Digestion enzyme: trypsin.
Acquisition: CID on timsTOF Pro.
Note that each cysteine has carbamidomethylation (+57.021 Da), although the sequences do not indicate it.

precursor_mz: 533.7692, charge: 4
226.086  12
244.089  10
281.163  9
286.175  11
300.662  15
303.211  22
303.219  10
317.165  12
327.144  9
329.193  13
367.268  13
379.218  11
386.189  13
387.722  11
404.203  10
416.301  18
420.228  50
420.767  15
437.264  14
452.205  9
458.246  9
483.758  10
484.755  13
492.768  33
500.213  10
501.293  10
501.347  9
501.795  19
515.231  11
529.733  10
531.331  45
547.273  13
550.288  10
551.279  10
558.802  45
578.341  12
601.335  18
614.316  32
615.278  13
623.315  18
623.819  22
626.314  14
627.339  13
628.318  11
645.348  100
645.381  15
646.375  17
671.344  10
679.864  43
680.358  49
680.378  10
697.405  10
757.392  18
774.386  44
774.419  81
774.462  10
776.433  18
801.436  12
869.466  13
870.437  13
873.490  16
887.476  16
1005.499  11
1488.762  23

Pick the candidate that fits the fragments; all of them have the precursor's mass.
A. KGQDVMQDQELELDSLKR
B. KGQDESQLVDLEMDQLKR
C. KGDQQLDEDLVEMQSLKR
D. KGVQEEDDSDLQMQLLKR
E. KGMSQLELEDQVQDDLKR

Final answer: E, KGMSQLELEDQVQDDLKR. For the b and y ions, the match counts are 2 for A, 4 for B, 3 for C, 3 for D and 11 for E.

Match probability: 0.99
Matched peaks:
303.21	y2
317.17	b3
386.19	b4-H2O
404.20	b4
416.30	y3
492.77	y8-NH3^2+
515.23	b5-NH3
531.33	y4
550.29	y9-NH3^2+
558.80	y9^2+
614.32	y10-H2O^2+
623.32	y10^2+
623.82	y10^2+ isotope
627.34	b6-H2O
628.32	b6-NH3
645.35	b6
671.34	y11-NH3^2+
679.86	y11^2+
757.39	y6-NH3
774.39	b7
774.42	y6
869.47	b8-H2O
870.44	b8-NH3
873.49	y7
887.48	b8